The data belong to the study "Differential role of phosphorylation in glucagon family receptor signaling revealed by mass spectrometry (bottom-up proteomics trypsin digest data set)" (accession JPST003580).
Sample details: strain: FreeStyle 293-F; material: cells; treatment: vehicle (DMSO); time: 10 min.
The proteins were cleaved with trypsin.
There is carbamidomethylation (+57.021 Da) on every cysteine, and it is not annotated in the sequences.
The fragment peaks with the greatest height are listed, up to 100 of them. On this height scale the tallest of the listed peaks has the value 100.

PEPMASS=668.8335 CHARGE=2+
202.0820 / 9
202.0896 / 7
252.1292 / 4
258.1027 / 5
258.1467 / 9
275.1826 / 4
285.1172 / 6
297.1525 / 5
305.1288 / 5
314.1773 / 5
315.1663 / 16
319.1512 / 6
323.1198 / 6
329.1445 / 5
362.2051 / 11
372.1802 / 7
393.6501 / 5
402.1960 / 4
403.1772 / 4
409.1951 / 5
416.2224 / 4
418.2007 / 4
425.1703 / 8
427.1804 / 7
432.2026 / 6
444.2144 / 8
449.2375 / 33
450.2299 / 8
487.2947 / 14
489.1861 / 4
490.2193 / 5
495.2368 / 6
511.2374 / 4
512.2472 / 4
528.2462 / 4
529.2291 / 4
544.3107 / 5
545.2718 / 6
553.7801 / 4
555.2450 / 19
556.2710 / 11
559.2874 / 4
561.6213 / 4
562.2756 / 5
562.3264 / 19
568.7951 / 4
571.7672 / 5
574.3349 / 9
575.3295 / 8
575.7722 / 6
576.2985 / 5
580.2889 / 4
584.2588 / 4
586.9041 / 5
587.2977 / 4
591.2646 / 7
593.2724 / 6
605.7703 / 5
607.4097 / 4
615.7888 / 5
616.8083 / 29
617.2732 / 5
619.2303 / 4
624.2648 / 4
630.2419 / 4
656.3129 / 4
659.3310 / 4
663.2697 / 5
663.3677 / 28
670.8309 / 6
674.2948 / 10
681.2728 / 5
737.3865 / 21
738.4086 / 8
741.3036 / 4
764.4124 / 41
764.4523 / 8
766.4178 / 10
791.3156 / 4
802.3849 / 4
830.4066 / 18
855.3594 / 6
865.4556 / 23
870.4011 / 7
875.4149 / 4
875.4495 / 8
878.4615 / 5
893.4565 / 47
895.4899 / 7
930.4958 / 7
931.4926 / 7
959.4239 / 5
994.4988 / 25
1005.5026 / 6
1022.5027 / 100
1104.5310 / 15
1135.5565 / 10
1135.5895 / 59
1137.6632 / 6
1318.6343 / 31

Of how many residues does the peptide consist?
It contains 12 residues.

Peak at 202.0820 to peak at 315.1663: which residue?
Observed 113.0843, residue mass 113.0841, matched to leucine or isoleucine (L/I).

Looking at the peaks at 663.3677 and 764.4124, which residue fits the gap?
Peak-to-peak difference 101.0447; matches threonine (T), residue mass 101.0477.

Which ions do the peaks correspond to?
y(3) +SQK: 362.2051
y(4) +S: 449.2375
y(5) +I: 562.3264
y(6) +T: 663.3677
y(7) +T: 764.4124
y(8) +E: 893.4565
y(9) +E: 1022.5027
y(10) +I: 1135.5895
b(2) +SN: 202.0820
b(3) +I: 315.1663
b(4) +E: 444.2144
b(6) +ET: 674.2948
y(2)-NH3: 258.1467
y(4)-NH3: 432.2026
y(5)-H2O: 544.3107
y(8)-H2O: 875.4495
y(10)-H2O^2: 559.2874
y(11)-NH3^2: 616.8083
b(3)-H2O: 297.1525
b(4)-NH3: 427.1804
b(5)-H2O: 555.2450
internal-IEE: 372.1802

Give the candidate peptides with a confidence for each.
SNIEETTISSQK
How sure: 99%